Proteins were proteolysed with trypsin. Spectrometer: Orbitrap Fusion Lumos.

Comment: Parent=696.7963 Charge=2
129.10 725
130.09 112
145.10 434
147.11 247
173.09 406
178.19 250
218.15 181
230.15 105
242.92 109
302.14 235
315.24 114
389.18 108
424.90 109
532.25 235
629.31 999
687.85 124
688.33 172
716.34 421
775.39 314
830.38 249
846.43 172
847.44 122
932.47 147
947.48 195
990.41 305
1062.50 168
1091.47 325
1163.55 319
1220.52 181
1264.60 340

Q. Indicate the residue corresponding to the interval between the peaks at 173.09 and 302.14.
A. The peaks are 129.05 apart, matching glutamate (E) with residue mass 129.04.

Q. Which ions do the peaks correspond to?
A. 147.11 is y1 +K | 218.15 is y2 +A | 532.25 is y5 +PC(cam)G | 629.31 is y6 +P | 716.34 is y7 +S | 830.38 is y8 +N | 990.41 is y9 +C(cam) | 1091.47 is y10 +T | 173.09 is b2 +TA | 302.14 is b3 +E | 129.10 is y1-H2O | 130.09 is y1-NH3 | 145.10 is a2

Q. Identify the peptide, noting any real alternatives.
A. TAETC(cam)NSPPC(cam)GAK (almost certain, 99%)

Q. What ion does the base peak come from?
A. mz=629.31; ion=y6; description=the last 6 residues (PPCGAK), charge 1+

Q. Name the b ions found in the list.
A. b2 and b3.

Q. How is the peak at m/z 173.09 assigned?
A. That's b2 at m/z 173.09, in other words the first 2 residues (TA), charge 1+.

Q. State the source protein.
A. Sphingosine-1-phosphate transporter SPNS2 (SPNS2, Q8IVW8), residues 349 to 361.